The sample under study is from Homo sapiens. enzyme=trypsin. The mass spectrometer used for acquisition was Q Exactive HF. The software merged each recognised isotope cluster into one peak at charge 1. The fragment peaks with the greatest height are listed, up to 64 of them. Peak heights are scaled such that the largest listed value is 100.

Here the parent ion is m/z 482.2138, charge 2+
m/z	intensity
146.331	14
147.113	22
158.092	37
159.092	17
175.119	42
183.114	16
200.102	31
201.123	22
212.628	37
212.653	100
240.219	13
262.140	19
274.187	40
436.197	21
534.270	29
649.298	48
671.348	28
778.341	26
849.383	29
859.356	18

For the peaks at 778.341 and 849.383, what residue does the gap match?
Gap of 71.042 observed, consistent with residue mass 71.037 for alanine (A).

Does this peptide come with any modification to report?
None to report.

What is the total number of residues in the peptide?
The peptide is 8 residues long.

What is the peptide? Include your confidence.
1) NAEDMEVR, high, 99%

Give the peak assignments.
[(158.092, "a2"), (175.119, "y1"), (274.187, "y2"), (534.270, "y4"), (649.298, "y5"), (778.341, "y6"), (849.383, "y7")]